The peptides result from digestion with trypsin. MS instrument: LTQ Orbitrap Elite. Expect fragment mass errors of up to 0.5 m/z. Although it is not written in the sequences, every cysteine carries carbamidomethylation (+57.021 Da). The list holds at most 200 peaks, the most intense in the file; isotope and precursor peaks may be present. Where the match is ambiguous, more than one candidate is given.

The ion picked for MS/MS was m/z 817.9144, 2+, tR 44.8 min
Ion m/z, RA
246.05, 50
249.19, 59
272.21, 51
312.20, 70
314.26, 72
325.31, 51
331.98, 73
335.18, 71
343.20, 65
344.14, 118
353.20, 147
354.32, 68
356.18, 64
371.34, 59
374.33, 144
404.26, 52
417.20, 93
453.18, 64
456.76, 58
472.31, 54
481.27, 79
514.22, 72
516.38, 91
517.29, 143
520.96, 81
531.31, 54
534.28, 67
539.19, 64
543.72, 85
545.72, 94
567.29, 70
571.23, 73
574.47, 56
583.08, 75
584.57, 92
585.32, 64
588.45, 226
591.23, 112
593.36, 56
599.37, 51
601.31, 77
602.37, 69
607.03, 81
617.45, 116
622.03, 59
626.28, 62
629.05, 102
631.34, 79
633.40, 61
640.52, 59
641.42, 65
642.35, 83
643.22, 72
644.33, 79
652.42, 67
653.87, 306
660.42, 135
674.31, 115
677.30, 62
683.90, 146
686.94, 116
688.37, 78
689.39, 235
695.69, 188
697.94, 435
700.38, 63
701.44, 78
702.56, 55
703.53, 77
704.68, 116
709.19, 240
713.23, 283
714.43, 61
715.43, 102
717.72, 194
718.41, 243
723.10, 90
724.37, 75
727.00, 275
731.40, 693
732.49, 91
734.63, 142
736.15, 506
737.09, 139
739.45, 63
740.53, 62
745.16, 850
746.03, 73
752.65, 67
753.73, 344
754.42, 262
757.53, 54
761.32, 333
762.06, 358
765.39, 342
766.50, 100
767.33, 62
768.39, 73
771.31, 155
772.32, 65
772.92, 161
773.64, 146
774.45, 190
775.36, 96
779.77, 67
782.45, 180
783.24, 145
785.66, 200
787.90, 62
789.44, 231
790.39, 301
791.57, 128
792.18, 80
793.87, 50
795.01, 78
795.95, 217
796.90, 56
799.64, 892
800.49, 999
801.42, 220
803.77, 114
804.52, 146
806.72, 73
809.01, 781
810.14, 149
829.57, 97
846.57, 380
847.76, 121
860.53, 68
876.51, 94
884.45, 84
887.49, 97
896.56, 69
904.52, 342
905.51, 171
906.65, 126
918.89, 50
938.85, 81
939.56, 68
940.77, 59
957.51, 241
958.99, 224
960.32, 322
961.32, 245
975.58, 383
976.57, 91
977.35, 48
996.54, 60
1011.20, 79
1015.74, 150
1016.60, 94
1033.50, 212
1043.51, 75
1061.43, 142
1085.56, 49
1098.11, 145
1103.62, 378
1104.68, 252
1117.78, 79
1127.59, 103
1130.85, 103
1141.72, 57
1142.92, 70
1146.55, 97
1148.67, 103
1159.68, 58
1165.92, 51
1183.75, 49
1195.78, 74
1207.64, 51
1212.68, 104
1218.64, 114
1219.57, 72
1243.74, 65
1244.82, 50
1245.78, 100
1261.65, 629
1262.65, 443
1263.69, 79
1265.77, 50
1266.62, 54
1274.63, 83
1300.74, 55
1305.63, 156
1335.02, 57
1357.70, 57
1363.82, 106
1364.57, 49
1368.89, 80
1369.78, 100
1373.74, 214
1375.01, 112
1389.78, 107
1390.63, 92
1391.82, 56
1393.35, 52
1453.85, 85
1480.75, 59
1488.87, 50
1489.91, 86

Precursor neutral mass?
1633.814 Da [(m/z − 1.00728) × 2].

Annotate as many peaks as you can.
  374.33 y3
  731.40 y6
  846.57 y7
  975.58 y8
  1103.62 y9
  1218.64 y10
  1305.63 y11
  761.32 y13^2+
  417.20 b4
  660.42 b6
  789.44 b7
  904.52 b8
  1033.50 b9
  1146.55 b10
  1261.65 b11
  1389.78 b12
  1488.87 b13
  745.16 b13^2+
  472.31 y4-NH3
  312.20 b3-H2O
  514.22 b5-H2O
  642.35 b6-H2O
  887.49 b8-NH3
  809.01 prec-H2O^2+
  732.49 y6 iso1
  847.76 y7 iso1
  905.51 b8 iso1
  976.57 y8 iso1
  1104.68 y9 iso1
  1219.57 y10 iso1
  1262.65 b11 iso1
  1390.63 b12 iso1

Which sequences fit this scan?
LSESDKEDELDKVK
How sure: firm

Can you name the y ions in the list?
y3, y6, y7, y8, y9, y10, y11 and y13.

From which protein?
A kinase-anchoring proteins AKAP-5 and AKAP-12 calmodulin (CaM)-binding domain-containing protein (A0A8C0MW20), residues 597 to 610 (not unique: other genes encoding it, 4).

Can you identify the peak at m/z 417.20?
m/z 417.20 is due to b4, that is, the first 4 residues (LSES), charge 1+.